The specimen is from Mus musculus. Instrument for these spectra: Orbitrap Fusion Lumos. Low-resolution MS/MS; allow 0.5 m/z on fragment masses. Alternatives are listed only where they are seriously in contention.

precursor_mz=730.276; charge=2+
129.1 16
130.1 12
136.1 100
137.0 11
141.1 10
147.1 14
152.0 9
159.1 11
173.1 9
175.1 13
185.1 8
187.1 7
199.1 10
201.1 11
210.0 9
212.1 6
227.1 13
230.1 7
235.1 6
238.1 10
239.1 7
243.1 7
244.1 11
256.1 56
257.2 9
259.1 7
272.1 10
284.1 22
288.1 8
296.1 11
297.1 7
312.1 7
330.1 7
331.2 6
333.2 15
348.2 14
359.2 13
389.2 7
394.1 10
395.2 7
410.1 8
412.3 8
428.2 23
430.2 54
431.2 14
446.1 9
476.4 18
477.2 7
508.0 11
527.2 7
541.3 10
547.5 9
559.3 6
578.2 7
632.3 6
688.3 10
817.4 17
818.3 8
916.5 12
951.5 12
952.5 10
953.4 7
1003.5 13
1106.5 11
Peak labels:
m/z 147.1: y1
m/z 333.2: y2
m/z 430.2: y3
m/z 559.3: y4
m/z 688.3: y5
m/z 817.4: y6
m/z 916.5: y7
m/z 1003.5: y8
m/z 1106.5: y9
m/z 129.1: y1-H2O
m/z 412.3: y3-H2O
m/z 541.3: y4-H2O
m/z 141.1: b2-H3PO4
m/z 256.1: b3-H3PO4
m/z 359.2: b4-H3PO4
m/z 446.1: b5-H3PO4
m/z 159.1: immonium W
m/z 431.2: y3 M+1
m/z 818.3: y6 M+1
Best match: S(ph)ADCSVEEEPWK, high
Modified residues: phosphorylation on S1; Formula: C58H87N14O26PS; Intensity explained: 37%; Observed mass: 1458.537 Da; Order not shown by the fragments: S1-D3